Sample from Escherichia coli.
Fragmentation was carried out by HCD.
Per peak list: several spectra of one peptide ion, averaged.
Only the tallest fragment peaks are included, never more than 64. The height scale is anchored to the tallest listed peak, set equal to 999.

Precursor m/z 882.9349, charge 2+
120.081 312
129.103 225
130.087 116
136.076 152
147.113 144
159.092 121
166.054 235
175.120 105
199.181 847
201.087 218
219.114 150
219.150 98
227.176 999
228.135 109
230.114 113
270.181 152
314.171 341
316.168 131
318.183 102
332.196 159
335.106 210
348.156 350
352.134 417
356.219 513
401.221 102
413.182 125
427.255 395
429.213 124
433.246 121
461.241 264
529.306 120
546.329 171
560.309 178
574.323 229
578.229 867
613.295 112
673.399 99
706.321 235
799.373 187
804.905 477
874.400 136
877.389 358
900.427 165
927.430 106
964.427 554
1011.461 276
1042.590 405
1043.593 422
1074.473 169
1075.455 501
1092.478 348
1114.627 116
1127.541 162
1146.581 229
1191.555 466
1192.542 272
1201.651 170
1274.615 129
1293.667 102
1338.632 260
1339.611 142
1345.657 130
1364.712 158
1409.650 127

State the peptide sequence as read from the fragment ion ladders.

Precursor m/z 882.9349 at 2+ works out to 1763.855 Da neutral mass.

y series (read from the C-terminus; start 19.018, water plus a proton):
y1 166.054: +147.036 = M(+15.99)
y2 352.134: +186.080 = W
y4 578.229: +226.095 = possibly E + P (order not shown)
y5 706.321: +128.092 = K
y7 877.389: +171.068 = possibly G + N (order not shown)
y8 964.427: +87.038 = S
y9 1092.478: +128.051 = Q
y10 1191.555: +99.077 = V
y11 1338.632: +147.077 = F
y12 1409.650: +71.018 = A
What is left from the last y ion to MH+: 355.21 = a gap (residues unknown)

With a proton (1.007) as the starting point, the b ladder from the N-terminus reads:
b2 227.176: +226.169 = possibly L/I + L/I
b3 356.219: +129.043 = E
b4 427.255: +71.036 = A
b5 574.323: +147.068 = F
b6 673.399: +99.076 = V

These steps get as far as <226.169>EAFVQS<171.068>K<226.095>WM[Oxidation], leaving the gaps open.

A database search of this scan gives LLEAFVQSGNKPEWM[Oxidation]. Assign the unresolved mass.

The gap of 226.169 is LL, calculated 226.168.
The gap of 171.068 is GN, calculated 171.064.
The gap of 226.095 is PE, calculated 226.095.
Peptide mass: 1763.855 Da (calculated).

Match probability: 99%
Matched peaks: 227.176 b2; 578.229 y4; 199.181 a2; 964.427 y8; 356.219 b3; 1075.455 y9-NH3; 1191.555 y10; 352.134 y2; 427.255 b4; 877.389 y7; 348.156 int. EAF; 1092.478 y9; 314.171 int. LEA; 120.081 immonium F; 1192.542 y10 M+1; 461.241 int. LEAF; 1338.632 y11; 706.321 y5; 166.054 y1; 574.323 b5; 201.087 int. EA; 546.329 a5; 1074.473 y9-H2O; 900.427 y8-CH4SO; 1127.541 y10-CH4SO; 219.114 int. AF; 1345.657 y12-CH4SO; 1274.615 y11-CH4SO; 1409.650 y12; 413.182 int. PEW; 159.092 immonium W; 228.135 int. VQ; 318.183 int. AFV; 673.399 b6